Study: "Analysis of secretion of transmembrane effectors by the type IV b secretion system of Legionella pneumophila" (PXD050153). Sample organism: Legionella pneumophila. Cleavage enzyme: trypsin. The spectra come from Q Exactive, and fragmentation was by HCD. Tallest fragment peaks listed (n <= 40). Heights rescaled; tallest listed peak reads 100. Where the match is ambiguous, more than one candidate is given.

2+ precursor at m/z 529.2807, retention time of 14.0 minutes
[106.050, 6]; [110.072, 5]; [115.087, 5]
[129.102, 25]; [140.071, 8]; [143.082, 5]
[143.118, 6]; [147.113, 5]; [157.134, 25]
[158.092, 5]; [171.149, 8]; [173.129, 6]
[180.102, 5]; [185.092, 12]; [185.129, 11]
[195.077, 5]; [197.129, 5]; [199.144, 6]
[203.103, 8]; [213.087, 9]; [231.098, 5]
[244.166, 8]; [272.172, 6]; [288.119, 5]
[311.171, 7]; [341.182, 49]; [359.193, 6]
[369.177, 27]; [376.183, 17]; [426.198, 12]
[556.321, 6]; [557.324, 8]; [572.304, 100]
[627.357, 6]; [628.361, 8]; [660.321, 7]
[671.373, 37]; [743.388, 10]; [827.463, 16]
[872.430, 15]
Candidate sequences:
  Q[+0.9840]TGVVPVNDK - 0.99
Modified residues: deamidation on Q1
Mass error: +1.6 ppm
Share of listed intensity explained: 56%
Bonds covered: 6 of 9
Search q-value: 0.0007
Protein match: Protein translocase subunit SecD (secD, A0A128WSD9)
Location: 295-304
Precursor neutral mass: 1056.547 Da
Peak annotations:
129.102: y1-H2O
147.113: y1
171.149: int. VV-CO
197.129: int. VP
199.144: int. VV
203.103: a2
213.087: b2-H2O
231.098: b2
288.119: b3
311.171: int. PVN
369.177: b4-H2O
376.183: y3
426.198: int. PVND
572.304: y5
671.373: y6
827.463: y8